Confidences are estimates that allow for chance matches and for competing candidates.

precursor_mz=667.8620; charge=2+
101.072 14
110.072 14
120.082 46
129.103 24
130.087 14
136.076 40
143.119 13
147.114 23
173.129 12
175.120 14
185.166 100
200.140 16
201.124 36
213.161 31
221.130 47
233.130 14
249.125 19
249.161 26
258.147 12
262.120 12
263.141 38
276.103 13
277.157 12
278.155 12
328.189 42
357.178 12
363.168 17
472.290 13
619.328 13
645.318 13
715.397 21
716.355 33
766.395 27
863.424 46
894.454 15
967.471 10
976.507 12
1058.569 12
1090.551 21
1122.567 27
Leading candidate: LVDLQFNNLMK
Assignment confidence: almost certain
Theoretical neutral mass: 1333.7064 Da
Intensity explained: 43%
Bond coverage: 7 of 10
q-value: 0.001
Order not shown by the fragments: L1-V2, N7-L9
Annotation:
101.072 14 Q immonium
110.072 14 unassigned
120.082 46 F immonium
129.103 24 y1-H2O
130.087 14 y1-NH3
136.076 40 unassigned
143.119 13 unassigned
147.114 23 y1
173.129 12 unassigned
175.120 14 unassigned
185.166 100 a2
200.140 16 unassigned
201.124 36 unassigned
213.161 31 b2
221.130 47 unassigned
233.130 14 unassigned
249.125 19 unassigned
249.161 26 unassigned
258.147 12 unassigned
262.120 12 unassigned
263.141 38 unassigned
276.103 13 unassigned
277.157 12 unassigned
278.155 12 y2
328.189 42 b3
357.178 12 int DLQ
363.168 17 unassigned
472.290 13 unassigned
619.328 13 y5
645.318 13 unassigned
715.397 21 unassigned
716.355 33 unassigned
766.395 27 y6
863.424 46 unassigned
894.454 15 y7
967.471 10 unassigned
976.507 12 unassigned
1058.569 12 unassigned
1090.551 21 unassigned
1122.567 27 y9

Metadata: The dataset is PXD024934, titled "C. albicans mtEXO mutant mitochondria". The sample under study is from Candida albicans. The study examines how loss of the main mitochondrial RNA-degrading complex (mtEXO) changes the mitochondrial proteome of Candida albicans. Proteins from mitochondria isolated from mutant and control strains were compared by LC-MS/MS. Digest: trypsin. MS2 spectra: HCD, acquired on LTQ Orbitrap Elite.